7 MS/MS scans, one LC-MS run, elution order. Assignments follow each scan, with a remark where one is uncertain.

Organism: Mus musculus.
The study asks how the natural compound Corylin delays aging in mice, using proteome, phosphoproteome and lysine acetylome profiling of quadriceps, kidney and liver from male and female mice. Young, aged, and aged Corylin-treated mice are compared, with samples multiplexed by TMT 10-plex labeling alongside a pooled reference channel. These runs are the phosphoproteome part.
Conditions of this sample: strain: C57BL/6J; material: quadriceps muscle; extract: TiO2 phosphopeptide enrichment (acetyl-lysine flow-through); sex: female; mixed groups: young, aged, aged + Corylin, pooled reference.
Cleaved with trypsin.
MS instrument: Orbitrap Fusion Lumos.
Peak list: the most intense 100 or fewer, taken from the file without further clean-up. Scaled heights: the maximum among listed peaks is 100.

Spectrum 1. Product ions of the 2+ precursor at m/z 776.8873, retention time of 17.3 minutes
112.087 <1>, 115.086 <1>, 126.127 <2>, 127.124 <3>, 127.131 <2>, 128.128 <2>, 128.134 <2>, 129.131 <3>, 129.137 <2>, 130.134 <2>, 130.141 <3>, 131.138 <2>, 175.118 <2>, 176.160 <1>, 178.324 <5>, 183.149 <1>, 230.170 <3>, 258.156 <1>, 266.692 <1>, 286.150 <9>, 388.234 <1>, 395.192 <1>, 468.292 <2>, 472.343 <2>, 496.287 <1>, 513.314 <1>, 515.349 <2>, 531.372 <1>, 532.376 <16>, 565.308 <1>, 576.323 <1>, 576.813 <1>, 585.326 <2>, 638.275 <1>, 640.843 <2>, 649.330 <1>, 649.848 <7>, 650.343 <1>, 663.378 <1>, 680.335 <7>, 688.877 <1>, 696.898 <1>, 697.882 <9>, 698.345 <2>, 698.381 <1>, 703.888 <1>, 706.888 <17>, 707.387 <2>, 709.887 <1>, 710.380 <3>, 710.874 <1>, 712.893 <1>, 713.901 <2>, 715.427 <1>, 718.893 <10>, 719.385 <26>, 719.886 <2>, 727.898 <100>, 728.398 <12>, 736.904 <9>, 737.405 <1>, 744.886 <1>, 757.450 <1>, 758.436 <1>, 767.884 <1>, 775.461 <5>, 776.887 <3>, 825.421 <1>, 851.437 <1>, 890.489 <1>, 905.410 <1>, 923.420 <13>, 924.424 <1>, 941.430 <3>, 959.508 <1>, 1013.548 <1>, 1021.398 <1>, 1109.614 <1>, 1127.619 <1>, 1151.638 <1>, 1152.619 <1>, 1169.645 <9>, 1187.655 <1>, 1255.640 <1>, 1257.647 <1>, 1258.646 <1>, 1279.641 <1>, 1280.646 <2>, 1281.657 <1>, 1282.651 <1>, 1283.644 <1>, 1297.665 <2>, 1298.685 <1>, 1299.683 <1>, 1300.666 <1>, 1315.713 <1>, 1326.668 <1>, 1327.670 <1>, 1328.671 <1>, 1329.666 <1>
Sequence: [Acetyl]-SRPLS[Phospho]DQDK[TMT6plex]R, near certain, 99%
PTMs: acetylation on the N-terminus, phosphorylation on S5 and a TMT 6/10/11-plex tag on K9 | Calculated mass: 1551.7609 Da | Share of listed intensity explained: 59% | Measured neutral mass: 1551.760 Da | Stretches of unproven order: S1-R2, P3-L4, D6-D8
Annotation: imm(R-NH3) at 112.087, reporter ion at 126.127, reporter ion at 127.124, reporter ion at 127.131, reporter ion at 128.128, reporter ion at 128.134, reporter ion at 129.131, reporter ion at 129.137, reporter ion at 130.134, reporter ion at 130.141, reporter ion at 131.138, y1 at 175.118, whole tag at 230.170, a2 at 258.156, b2 at 286.150, a4 at 468.292, b4 at 496.287, y2-NH3 at 515.349, y2 at 532.376, b5-H3PO4 at 565.308, y8-H3PO4^2 at 585.326, b9-H3PO4^2 at 640.843, y9-H3PO4^2 at 663.378, b6-H3PO4 at 680.335, parent-H3PO4^2 at 727.898, parent-H3PO4^2 13C at 728.398, y4-H2O at 757.450, y4-NH3 at 758.436, parent-H2O^2 at 767.884, parent^2 at 776.887, y5 at 890.489, b8-H3PO4 at 923.420, b8-H3PO4 13C at 924.424, y6-H3PO4 at 959.508, b8 at 1021.398, y8-H3PO4 at 1169.645

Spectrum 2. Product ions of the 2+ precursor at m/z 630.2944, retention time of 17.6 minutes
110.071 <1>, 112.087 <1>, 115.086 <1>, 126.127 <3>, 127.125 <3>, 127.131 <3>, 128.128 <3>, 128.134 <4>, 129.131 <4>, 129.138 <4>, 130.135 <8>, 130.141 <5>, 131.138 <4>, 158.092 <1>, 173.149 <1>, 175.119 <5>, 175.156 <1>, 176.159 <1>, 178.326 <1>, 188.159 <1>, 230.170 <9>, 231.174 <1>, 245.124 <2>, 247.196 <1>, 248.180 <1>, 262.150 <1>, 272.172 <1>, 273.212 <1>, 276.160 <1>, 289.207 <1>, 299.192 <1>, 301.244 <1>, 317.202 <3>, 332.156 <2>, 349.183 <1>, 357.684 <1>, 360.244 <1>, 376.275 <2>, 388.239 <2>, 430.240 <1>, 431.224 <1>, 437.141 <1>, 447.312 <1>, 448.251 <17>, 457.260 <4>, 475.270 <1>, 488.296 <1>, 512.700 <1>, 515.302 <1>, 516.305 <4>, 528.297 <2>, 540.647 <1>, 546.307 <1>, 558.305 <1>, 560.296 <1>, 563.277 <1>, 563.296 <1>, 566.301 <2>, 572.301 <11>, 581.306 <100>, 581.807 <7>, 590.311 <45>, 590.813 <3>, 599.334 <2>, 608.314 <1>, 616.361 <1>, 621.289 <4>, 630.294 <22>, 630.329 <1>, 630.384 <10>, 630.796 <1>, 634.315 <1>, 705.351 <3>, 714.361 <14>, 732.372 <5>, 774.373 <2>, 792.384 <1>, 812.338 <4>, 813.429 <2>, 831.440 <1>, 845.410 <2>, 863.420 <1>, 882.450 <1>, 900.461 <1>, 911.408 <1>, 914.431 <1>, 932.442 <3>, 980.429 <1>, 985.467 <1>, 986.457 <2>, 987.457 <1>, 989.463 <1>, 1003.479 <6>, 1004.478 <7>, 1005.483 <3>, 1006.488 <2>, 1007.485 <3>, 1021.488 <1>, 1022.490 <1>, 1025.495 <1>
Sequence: [TMT6plex]-SAS[Phospho]AADVSSR, near certain, 99%
PTMs: a TMT 6/10/11-plex tag on the N-terminus and phosphorylation on S3 | Calculated mass: 1258.5758 Da | Share of listed intensity explained: 66% | Measured neutral mass: 1258.574 Da | Stretches of unproven order: none
Annotation: imm(R-NH3) at 112.087, reporter ion at 126.127, reporter ion at 127.125, reporter ion at 127.131, reporter ion at 128.128, reporter ion at 128.134, reporter ion at 129.131, reporter ion at 129.138, reporter ion at 130.135, reporter ion at 130.141, reporter ion at 131.138, y1-NH3 at 158.092, y1 at 175.119, whole tag at 230.170, whole tag 13C at 231.174, y2-NH3 at 245.124, y2 at 262.150, a1 at 289.207, b1 at 317.202, y3-NH3 at 332.156, y3 at 349.183, a2 at 360.244, b2 at 388.239, y4-H2O at 430.240, y4-NH3 at 431.224, y4 at 448.251, b3-H3PO4 at 457.260, b4-H3PO4 at 528.297, y5 at 563.277, parent-H3PO4^2 at 581.306, parent-H3PO4^2 13C at 581.807, b5-H3PO4 at 599.334, parent-H2O^2 at 621.289, parent^2 at 630.294, parent^2 13C at 630.796, y6 at 634.315, y7 at 705.351, b6-H3PO4 at 714.361, y8-H3PO4 at 774.373, b6 at 812.338, b7-H3PO4 at 813.429, y9-H3PO4 at 845.410, b8-H3PO4 at 900.461, b7 at 911.408, b8-H2O at 980.429

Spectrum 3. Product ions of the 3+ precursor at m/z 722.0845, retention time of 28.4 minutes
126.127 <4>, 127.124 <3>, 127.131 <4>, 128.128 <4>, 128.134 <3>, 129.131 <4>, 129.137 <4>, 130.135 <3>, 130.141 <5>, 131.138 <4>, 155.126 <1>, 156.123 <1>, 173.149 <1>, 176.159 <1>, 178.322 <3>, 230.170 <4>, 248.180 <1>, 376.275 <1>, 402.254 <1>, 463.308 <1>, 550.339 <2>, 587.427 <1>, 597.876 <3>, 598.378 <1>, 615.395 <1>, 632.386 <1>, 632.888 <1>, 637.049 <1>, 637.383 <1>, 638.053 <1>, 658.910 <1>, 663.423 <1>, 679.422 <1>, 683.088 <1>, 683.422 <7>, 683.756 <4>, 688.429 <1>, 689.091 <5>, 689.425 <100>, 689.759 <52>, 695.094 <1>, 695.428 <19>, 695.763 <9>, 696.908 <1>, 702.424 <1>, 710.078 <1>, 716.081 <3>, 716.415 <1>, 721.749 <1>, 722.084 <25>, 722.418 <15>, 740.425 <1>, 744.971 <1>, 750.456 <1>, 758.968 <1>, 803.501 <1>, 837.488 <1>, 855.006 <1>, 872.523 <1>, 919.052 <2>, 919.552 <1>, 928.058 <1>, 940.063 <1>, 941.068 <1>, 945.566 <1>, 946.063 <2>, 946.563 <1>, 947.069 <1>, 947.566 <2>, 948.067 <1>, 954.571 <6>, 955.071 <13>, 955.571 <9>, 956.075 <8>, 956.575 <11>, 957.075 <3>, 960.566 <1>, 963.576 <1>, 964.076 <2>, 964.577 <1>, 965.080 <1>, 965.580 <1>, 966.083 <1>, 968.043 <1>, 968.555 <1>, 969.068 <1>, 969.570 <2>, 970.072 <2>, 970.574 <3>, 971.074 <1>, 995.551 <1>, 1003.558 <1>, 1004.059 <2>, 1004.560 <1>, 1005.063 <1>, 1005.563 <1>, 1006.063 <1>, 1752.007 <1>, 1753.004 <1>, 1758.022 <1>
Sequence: [TMT6plex]-K[TMT6plex]SES[Phospho]K[TMT6plex]SSISSK[TMT6plex], very likely, 85%; else [TMT6plex]-K[TMT6plex]S[Phospho]ESK[TMT6plex]SSISSK[TMT6plex], long shot, 15%
Localization is not certain.
PTMs: a TMT 6/10/11-plex tag on the N-terminus, a TMT 6/10/11-plex tag on K1, phosphorylation on S4, a TMT 6/10/11-plex tag on K5 and a TMT 6/10/11-plex tag on K11 | Calculated mass: 2163.2323 Da | Share of listed intensity explained: 64% | Measured neutral mass: 2163.232 Da | Stretches of unproven order: S2-E3
Annotation, assuming the first: reporter ion at 126.127, reporter ion at 127.124, reporter ion at 127.131, reporter ion at 128.128, reporter ion at 128.134, reporter ion at 129.131, reporter ion at 129.137, reporter ion at 130.135, reporter ion at 130.141, reporter ion at 131.138, whole tag at 230.170, y1 at 376.275, b3^2 at 402.254, y2 at 463.308, y3 at 550.339, b1 at 587.427, y7^2 at 597.876, y7^2 13C at 598.378, b5-H3PO4^2 at 615.395, y8-H3PO4^2 at 632.386, y8-H3PO4^2 13C at 632.888, b6-H3PO4^2 at 658.910, y4 at 663.423, parent-H3PO4^3 at 689.425, parent-H3PO4^3 13C at 689.759, y9-H3PO4^2 at 696.908, b7-H3PO4^2 at 702.424, parent-H2O^3 at 716.081, parent-H2O^3 13C at 716.415, parent^3 at 722.084, parent^3 13C at 722.418, y10-H3PO4^2 at 740.425, y5 at 750.456, b8-H3PO4^2 at 758.968, b3 at 803.501, y6 at 837.488, b4-H3PO4 at 872.523

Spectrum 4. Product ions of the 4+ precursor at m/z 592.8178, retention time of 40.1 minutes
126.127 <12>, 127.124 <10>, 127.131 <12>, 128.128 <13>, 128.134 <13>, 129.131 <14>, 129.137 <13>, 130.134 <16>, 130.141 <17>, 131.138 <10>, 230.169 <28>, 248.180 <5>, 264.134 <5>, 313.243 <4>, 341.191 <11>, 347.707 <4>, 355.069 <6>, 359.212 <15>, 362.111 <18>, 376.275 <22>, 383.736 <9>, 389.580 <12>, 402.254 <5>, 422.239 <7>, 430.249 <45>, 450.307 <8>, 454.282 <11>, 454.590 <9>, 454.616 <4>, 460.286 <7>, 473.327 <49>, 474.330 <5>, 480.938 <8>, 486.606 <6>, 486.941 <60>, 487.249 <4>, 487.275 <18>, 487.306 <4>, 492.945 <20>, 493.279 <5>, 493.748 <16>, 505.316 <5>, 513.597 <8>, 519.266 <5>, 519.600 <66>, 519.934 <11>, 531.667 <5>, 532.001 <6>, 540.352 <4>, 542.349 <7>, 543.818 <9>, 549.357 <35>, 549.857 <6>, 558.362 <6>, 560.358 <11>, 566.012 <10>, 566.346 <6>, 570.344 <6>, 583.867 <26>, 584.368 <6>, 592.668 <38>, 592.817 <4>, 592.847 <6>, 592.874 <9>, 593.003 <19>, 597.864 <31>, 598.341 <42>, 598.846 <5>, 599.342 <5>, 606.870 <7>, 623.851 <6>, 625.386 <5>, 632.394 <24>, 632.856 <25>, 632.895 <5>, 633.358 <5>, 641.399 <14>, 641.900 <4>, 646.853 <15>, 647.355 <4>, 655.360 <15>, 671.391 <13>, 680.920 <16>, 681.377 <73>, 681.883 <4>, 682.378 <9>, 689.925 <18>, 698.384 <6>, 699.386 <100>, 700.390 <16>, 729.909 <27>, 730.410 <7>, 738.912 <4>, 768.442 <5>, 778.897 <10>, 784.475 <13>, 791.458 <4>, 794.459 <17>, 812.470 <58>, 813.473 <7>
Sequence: [TMT6plex]-EAPATLPPS[Phospho]PTK[TMT6plex]S[Phospho]PK[TMT6plex], near certain, 98%
PTMs: a TMT 6/10/11-plex tag on the N-terminus, phosphorylation on S9, a TMT 6/10/11-plex tag on K12, phosphorylation on S13 and a TMT 6/10/11-plex tag on K15 | Calculated mass: 2367.2461 Da | Share of listed intensity explained: 60% | Measured neutral mass: 2367.242 Da | Stretches of unproven order: P3-A4, P8-S13
Annotation: reporter ion at 126.127, reporter ion at 127.124, reporter ion at 127.131, reporter ion at 128.128, reporter ion at 128.134, reporter ion at 129.131, reporter ion at 129.137, reporter ion at 130.134, reporter ion at 130.141, reporter ion at 131.138, whole tag at 230.169, b1 at 359.212, internal-PPS[Phospho] at 362.111, y1 at 376.275, a2 at 402.254, b2 at 430.249, y4-H3PO4^2 at 450.307, y2 at 473.327, y2 13C at 474.330, y8^3 at 487.249, y9^3 at 519.600, y9^3 13C at 519.934, y3-H3PO4 at 542.349, y6-H3PO4^2 at 549.357, y6-H3PO4^2 13C at 549.857, a4 at 570.344, parent^4 at 592.817, b4 at 598.341, b4 13C at 599.342, y7-H3PO4^2 at 632.856, y7-H3PO4^2 13C at 633.358, a5 at 671.391, b5-H2O at 681.377, b5-H2O 13C at 682.378, b5 at 699.386, b5 13C at 700.390, y9-H3PO4^2 at 729.909, y9-H3PO4^2 13C at 730.410, y9^2 at 778.897, a6 at 784.475, b6-H2O at 794.459, b6 at 812.470, b6 13C at 813.473

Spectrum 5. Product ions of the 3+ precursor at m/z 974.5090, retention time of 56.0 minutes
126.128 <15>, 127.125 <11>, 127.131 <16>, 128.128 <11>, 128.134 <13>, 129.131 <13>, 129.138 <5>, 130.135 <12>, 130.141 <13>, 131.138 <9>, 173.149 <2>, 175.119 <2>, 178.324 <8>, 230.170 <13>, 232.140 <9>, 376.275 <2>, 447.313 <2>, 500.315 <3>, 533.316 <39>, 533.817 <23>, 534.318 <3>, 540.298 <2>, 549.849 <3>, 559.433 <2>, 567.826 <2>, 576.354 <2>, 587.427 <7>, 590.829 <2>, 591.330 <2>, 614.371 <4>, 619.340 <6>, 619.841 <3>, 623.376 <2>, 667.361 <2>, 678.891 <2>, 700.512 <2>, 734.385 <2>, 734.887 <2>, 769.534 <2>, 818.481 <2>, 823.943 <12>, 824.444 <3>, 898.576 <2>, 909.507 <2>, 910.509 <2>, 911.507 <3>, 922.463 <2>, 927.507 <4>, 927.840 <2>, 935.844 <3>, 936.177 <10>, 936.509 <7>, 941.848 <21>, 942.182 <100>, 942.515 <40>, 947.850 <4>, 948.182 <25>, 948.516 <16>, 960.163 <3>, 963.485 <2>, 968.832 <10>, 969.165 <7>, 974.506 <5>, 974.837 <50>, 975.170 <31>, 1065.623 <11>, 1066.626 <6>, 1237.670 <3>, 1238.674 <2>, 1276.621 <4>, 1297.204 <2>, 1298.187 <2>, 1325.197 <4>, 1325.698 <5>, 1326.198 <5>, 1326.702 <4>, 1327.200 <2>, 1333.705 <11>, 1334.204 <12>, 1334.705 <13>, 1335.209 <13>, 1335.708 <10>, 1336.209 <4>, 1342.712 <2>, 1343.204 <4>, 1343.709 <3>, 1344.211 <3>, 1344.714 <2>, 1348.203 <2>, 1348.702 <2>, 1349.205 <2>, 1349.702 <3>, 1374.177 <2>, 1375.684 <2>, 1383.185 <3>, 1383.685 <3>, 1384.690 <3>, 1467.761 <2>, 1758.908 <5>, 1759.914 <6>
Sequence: [TMT6plex]-TK[TMT6plex]Y[Phospho]ETDAIQRTEELEEAK[TMT6plex], likely, 80%; else [TMT6plex]-T[Phospho]K[TMT6plex]YETDAIQRTEELEEAK[TMT6plex], long shot, 5%; else something unlisted, long shot, 15%
Localization is not certain.
Measured neutral mass: 2920.505 Da
Annotation, assuming the first: reporter ion at 126.128, reporter ion at 127.125, reporter ion at 127.131, reporter ion at 128.128, reporter ion at 128.134, reporter ion at 129.131, reporter ion at 129.138, reporter ion at 130.135, reporter ion at 130.141, reporter ion at 131.138, whole tag at 230.170, y1 at 376.275, y2 at 447.313, y3 at 576.354, y9^2 at 667.361, y5 at 818.481, parent-H3PO4^3 at 941.848, parent-NH3^3 at 968.832, parent-NH3^3 13C at 969.165, parent^3 at 974.506, b6 at 1276.621, y9 at 1333.705, y9 13C at 1334.705, y9 13C2 at 1335.708

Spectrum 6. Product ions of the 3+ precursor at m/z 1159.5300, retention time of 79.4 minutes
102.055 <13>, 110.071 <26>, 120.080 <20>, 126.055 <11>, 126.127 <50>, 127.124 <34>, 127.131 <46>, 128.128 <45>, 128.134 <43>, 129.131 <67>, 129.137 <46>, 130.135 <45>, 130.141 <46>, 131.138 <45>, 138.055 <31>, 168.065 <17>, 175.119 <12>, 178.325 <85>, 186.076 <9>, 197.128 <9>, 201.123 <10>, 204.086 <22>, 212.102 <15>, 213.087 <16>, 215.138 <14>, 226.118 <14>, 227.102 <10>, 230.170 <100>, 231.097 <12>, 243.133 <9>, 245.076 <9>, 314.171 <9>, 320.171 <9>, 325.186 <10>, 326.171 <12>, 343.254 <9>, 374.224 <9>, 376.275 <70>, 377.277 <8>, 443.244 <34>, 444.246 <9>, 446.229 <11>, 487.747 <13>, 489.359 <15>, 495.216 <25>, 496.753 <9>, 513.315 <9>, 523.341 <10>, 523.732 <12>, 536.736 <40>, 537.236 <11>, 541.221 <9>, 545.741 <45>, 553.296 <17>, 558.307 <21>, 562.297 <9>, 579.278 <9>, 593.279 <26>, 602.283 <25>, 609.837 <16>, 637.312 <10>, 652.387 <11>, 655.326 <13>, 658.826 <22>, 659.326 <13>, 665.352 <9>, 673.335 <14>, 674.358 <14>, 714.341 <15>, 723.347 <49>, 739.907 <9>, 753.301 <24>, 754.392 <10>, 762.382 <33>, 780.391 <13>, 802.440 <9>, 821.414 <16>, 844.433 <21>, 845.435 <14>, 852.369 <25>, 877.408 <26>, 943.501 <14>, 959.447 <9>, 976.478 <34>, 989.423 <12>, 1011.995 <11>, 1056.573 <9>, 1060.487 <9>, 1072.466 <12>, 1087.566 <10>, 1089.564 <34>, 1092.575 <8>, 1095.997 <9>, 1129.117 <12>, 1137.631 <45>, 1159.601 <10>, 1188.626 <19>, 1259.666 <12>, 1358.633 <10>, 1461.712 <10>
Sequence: [TMT6plex]-GSS[Phospho]PDVHTLLEITEESDAVLVDK[TMT6plex]S[Phospho]DSD, toss-up, 55%; else [TMT6plex]-GSS[Phospho]PDVHTLLEITEESDAVLVDK[TMT6plex]SDS[Phospho]D, long shot, 35%
Localization is not certain.
Measured neutral mass: 3475.568 Da
Annotation, assuming the first: imm(E) at 102.055, imm(H) at 110.071, reporter ion at 126.127, reporter ion at 127.124, reporter ion at 127.131, reporter ion at 128.128, reporter ion at 128.134, reporter ion at 129.131, reporter ion at 129.137, reporter ion at 130.135, reporter ion at 130.141, reporter ion at 131.138, internal-TL-H2O at 197.128, internal-PD at 213.087, internal-TL at 215.138, whole tag at 230.170, internal-TE at 231.097, internal-LE at 243.133, b2 at 374.224, b3-H3PO4 at 443.244, b3-H3PO4 13C at 444.246, b7-H3PO4^2 at 446.229, b7^2 at 495.216, b8-H3PO4^2 at 496.753, b8-H2O^2 at 536.736, b8-H2O^2 13C at 537.236, b3 at 541.221, b8^2 at 545.741, b9-H3PO4^2 at 553.296, b9-H2O^2 at 593.279, b9^2 at 602.283, b10-H3PO4^2 at 609.837, b5-H3PO4 at 655.326, b10^2 at 658.826, b10^2 13C at 659.326, b11-H3PO4^2 at 674.358, b11-H2O^2 at 714.341, b11^2 at 723.347, b5 at 753.301, b6-H3PO4 at 754.392, y5-H3PO4 at 762.382, b13-H2O^2 at 821.414, b6 at 852.369, y6-H3PO4 at 877.408, b15^2 at 959.447, y7-H3PO4 at 976.478, b7 at 989.423, b17^2 at 1060.487, b8-H2O at 1072.466, y8-H3PO4 at 1089.564, b18^2 at 1095.997, y9-H3PO4 at 1188.626, y10-H3PO4 at 1259.666, y12-H3PO4 at 1461.712

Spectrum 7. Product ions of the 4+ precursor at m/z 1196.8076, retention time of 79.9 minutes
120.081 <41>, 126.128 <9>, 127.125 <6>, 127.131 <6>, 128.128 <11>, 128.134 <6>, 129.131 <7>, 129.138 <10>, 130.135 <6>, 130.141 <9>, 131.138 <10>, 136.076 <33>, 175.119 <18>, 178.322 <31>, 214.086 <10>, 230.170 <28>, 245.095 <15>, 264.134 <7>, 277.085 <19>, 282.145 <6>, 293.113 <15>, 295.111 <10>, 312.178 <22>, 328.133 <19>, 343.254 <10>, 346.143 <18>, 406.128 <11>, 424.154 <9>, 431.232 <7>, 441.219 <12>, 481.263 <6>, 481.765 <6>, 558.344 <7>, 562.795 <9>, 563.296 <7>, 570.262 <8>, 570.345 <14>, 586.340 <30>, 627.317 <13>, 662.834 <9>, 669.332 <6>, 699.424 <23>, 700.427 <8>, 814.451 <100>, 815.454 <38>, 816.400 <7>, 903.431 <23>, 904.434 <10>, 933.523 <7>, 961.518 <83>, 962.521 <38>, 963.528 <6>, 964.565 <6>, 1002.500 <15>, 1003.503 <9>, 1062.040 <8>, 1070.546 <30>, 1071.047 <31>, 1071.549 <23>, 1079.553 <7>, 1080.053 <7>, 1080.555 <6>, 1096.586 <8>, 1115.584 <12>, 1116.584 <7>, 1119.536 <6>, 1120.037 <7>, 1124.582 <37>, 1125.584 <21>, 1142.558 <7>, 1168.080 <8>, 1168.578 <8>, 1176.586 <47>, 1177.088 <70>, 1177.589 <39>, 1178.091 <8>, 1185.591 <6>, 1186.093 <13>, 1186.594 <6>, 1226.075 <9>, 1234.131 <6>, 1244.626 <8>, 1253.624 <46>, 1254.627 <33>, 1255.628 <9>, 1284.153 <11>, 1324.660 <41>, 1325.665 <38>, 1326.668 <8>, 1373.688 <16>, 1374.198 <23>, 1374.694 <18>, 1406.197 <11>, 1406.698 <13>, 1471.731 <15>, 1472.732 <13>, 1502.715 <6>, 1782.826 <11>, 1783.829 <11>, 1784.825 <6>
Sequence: [TMT6plex]-LNEIDFYEAFM[Oxidation]EEPM[Oxidation]TIPDK[TMT6plex]PNS[Phospho]EEEIVSFVEEHR, near certain, 99%
PTMs: a TMT 6/10/11-plex tag on the N-terminus, oxidation on M11, oxidation on M15, a TMT 6/10/11-plex tag on K20 and phosphorylation on S23 | Calculated mass: 4783.2004 Da | Share of listed intensity explained: 82% | Measured neutral mass: 4783.201 Da | Stretches of unproven order: N2-E3, M11-D19, K20-S23
Annotation: imm(F) at 120.081, reporter ion at 126.128, reporter ion at 127.125, reporter ion at 127.131, reporter ion at 128.128, reporter ion at 128.134, reporter ion at 129.131, reporter ion at 129.138, reporter ion at 130.135, reporter ion at 130.141, reporter ion at 131.138, imm(Y) at 136.076, y1 at 175.119, whole tag at 230.170, internal-PM[Oxidation] at 245.095, internal-M[Oxidation]E at 277.085, internal-YE at 293.113, internal-FM[Oxidation] at 295.111, y2 at 312.178, internal-PM[Oxidation]T-H2O at 328.133, b1 at 343.254, internal-PM[Oxidation]T at 346.143, internal-M[Oxidation]EE at 406.128, internal-FM[Oxidation]E at 424.154, y3 at 441.219, a3 at 558.344, y4 at 570.262, internal-PDK[TMT6plex] at 570.345, b3 at 586.340, y5 at 669.332, b4 at 699.424, b4 13C at 700.427, b5 at 814.451, b5 13C at 815.454, y6 at 816.400, y7 at 903.431, y7 13C at 904.434, a6 at 933.523, b6 at 961.518, b6 13C at 962.521, b6 13C2 at 963.528, y8 at 1002.500, y8 13C at 1003.503, y16-H3PO4^2 at 1070.546, y16-H3PO4^2 13C at 1071.047, y16-H3PO4^2 13C2 at 1071.549, a7 at 1096.586, y9 at 1115.584, y9 13C at 1116.584, y16^2 at 1119.536, y16^2 13C at 1120.037, b7 at 1124.582, b7 13C at 1125.584, y18-H3PO4^2 at 1176.586, y18-H3PO4^2 13C at 1177.088, y18-H3PO4^2 13C2 at 1177.589, y18-H3PO4^2 13C3 at 1178.091, y10 at 1244.626, b8 at 1253.624, b8 13C at 1254.627, b8 13C2 at 1255.628, b9 at 1324.660, b9 13C at 1325.665, b9 13C2 at 1326.668, b10 at 1471.731, b10 13C at 1472.732, y12 at 1502.715, y15-H3PO4 at 1782.826, y15-H3PO4 13C at 1783.829, y15-H3PO4 13C2 at 1784.825